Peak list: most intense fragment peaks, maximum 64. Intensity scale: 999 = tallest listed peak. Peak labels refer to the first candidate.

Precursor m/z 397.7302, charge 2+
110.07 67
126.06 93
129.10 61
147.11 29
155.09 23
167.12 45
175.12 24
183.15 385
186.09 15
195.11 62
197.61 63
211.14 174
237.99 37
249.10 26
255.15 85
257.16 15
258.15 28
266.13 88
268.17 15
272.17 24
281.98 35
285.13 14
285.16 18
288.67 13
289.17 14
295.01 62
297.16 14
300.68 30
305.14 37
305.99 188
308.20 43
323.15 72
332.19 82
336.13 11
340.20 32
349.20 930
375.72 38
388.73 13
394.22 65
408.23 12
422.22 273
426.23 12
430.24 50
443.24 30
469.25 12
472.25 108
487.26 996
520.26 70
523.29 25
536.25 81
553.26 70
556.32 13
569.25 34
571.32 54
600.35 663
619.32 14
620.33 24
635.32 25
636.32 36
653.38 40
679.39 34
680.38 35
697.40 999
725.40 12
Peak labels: 175.12 y1 +R | 272.17 y2 +P | 430.24 y4 +GT | 487.26 y5 +G | 600.35 y6 +L | 300.68 y6++ | 697.40 y7 +P | 349.20 y7++ | 195.11 b2 +PP | 308.20 b3 +L | 523.29 b6 +GGT | 255.15 y2-NH3 | 469.25 y5-H2O | 679.39 y7-H2O | 680.38 y7-NH3 | 340.20 y7-H2O++ | 167.12 a2 | 388.73 precursor-H2O++ | 183.15 int(PL-CO) | 211.14 int(PL) | 268.17 int(PLG) | 426.23 int(PLGGT)
Best match: PPLGGTPR, very strong
PTMs: none | Matched intensity: 69% | Bonds covered: 6 of 7 | Protein match: SWI/SNF-related matrix-associated actin-dependent regulator of chromatin subfamily A member 4 (SMARCA4, P51532) | Residues the ladder does not order: G5-T6

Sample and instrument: Sampled organism(s): Homo sapiens. The experiment used HCD for fragmentation.